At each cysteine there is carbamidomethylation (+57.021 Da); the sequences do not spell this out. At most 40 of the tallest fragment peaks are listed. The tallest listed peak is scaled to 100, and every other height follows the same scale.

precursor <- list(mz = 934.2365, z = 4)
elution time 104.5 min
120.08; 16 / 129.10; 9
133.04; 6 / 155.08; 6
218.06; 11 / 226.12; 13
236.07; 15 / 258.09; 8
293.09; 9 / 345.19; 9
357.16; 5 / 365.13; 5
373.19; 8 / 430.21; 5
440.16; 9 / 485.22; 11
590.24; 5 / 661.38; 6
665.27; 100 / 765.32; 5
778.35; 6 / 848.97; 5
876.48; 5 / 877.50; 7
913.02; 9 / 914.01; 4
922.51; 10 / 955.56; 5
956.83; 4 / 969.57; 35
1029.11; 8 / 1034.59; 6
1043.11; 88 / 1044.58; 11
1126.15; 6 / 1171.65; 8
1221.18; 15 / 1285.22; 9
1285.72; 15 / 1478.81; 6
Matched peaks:
236.07: y2
293.09: y3
440.16: y4
665.27: y7
778.35: y8
661.38: b6
877.50: b16 2+
913.02: b17 2+
969.57: b18 2+
1043.11: b19 2+
1171.65: b21 2+
1221.18: b22 2+
1285.22: b23 2+
1478.81: b28 2+
218.06: y2-H2O
1034.59: b19-NH3 2+
155.08: internal PG
226.12: internal PGA
258.09: internal PC
357.16: internal PCV
365.13: internal FGC
373.19: internal PGAF
430.21: internal PGAFG
485.22: internal PCVQ
590.24: internal PGAFGC
120.08: immonium F
133.04: immonium C(cam)
1285.72: b23 2+ isotope
Peptide candidates:
* KLPANHPLLTGQRVLDALFPCVQGGTTAIPGAFGCG (prob. 0.90)
Formula: C166H265N47O47S2 | Monoisotopic mass: 3732.9232 Da | Precursor mass error: -1.7 ppm | Order taken from the database: K1-H6, P7-D16, P20-C21, G24-A28, P30-A32, C35-G36

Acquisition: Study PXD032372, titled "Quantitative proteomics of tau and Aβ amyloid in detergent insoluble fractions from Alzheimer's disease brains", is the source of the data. This one is from Homo sapiens. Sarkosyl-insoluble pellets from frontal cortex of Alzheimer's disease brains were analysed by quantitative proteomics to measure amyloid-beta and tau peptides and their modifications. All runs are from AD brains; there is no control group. Sample details: material: frontal cortex; clinical group: Alzheimer's disease. Enzyme: Lys-N. MS2 spectra: HCD, acquired on Orbitrap Eclipse.